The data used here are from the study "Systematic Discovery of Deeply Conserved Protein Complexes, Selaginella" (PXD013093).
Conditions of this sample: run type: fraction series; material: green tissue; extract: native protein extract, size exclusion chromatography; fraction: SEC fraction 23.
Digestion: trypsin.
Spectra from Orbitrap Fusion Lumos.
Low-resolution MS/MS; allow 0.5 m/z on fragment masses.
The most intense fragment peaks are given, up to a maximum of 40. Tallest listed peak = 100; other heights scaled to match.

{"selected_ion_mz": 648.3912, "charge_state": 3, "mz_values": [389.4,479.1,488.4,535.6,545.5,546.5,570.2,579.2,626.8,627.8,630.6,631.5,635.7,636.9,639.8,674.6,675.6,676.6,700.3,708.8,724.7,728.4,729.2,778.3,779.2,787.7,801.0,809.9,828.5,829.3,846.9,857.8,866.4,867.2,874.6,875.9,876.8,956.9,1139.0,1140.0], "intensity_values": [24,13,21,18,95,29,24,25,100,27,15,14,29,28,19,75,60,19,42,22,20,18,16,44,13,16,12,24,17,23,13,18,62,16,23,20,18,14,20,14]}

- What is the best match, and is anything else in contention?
  * VLITTFPALLSIEGVTLR (confidence 99%)

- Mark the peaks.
  389.4 → y3
479.1 → b9++
488.4 → y4
535.6 → b10++
545.5 → y5
546.5 → y5 isotope
570.2 → b11-H2O++
579.2 → b11++
674.6 → y6
700.3 → b13++
708.8 → y13++
728.4 → b14++
778.3 → b15++
787.7 → y7
809.9 → y15++
828.5 → b16++
866.4 → y16++
874.6 → y8

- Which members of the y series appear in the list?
  y3, y4, y5, y6, y7, y8, y13, y15 and y16.

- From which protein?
  Plastid lipid-associated protein/fibrillin conserved domain-containing protein (SELMODRAFT_67905, D8R488), residues 87 to 104; number of other genes with the same peptide: 1.